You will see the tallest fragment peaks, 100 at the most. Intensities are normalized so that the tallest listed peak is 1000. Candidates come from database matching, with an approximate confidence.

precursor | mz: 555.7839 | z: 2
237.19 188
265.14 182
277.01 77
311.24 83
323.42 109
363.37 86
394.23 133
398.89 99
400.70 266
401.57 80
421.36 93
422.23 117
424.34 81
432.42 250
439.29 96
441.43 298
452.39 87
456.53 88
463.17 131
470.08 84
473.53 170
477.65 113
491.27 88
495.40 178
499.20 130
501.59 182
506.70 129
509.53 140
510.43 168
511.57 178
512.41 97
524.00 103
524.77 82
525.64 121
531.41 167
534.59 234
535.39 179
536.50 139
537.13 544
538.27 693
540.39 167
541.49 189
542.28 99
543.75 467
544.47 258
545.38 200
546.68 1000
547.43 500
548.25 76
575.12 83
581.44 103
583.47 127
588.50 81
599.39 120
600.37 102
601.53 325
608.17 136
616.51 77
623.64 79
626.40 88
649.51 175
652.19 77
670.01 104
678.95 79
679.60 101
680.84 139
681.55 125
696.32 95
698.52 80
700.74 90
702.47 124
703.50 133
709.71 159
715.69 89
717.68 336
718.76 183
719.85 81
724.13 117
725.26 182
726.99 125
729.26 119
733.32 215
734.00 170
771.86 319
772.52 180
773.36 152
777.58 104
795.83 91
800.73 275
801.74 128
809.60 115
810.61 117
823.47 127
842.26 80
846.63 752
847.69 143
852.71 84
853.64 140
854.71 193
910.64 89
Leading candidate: TYEWVGLSR
P(correct): 80%
Interpreted peaks:
y4+: 432.42
y5+: 531.41
y6+: 717.68
y7+: 846.63
b2+: 265.14
b3+: 394.23
a2+: 237.19
precursor-H2O++: 546.68
y6+ M+1: 718.76
y7+ M+1: 847.69

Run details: Sample from Selaginella moellendorffii. Conditions of this sample: run type: fraction series; material: green tissue; extract: native protein extract, size exclusion chromatography; fraction: SEC fraction 03. The sample was digested using trypsin. The mass spectrometer was Orbitrap Fusion Lumos. Low-resolution MS/MS; allow 0.5 m/z on fragment masses.